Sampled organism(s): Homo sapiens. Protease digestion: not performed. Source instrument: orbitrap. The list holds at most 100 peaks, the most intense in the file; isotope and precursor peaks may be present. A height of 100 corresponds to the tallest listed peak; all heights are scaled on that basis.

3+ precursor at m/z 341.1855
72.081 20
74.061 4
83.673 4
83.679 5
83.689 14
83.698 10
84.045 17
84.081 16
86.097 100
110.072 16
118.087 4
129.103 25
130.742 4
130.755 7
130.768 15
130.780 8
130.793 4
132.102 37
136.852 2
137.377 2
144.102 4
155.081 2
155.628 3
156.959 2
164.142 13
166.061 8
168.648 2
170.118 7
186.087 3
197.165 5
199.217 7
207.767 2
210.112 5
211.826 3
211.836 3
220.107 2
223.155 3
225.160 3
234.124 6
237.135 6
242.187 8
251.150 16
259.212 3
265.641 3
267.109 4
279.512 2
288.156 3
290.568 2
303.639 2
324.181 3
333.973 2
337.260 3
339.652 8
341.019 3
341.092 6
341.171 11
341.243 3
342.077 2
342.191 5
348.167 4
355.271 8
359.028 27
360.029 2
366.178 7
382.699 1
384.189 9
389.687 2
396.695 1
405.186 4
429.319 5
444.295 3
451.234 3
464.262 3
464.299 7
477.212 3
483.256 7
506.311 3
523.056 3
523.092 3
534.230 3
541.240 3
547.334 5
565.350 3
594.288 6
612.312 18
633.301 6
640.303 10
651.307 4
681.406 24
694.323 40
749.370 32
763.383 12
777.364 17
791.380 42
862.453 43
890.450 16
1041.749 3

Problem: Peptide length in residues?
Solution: Its length is 9 residues.

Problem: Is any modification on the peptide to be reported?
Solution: No, none to report.

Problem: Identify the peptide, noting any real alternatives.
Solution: LHDDRGPVL, probability 98%

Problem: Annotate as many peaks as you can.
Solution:
m/z 72.081: V immonium
m/z 86.097: L/I immonium
m/z 110.072: H immonium
m/z 132.102: y1+
m/z 223.155: a2+
m/z 251.150: b2+
m/z 348.167: b3-H2O+
m/z 366.178: b3+
m/z 694.323: b6+
m/z 763.383: a7+
m/z 791.380: b7+
m/z 862.453: a8+
m/z 890.450: b8+

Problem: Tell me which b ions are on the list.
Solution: b2, b3, b6, b7 and b8.

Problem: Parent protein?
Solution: U5 small nuclear ribonucleoprotein 200 kDa helicase (SNRNP200, O75643), residues 620 to 628.

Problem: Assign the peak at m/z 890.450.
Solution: Ion: b8+. m/z: 890.450. Corresponds to the first 8 residues (LHDDRGPV), charge 1+.

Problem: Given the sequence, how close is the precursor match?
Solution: A theoretical m/z of 341.1857 puts the error at -0.6 ppm.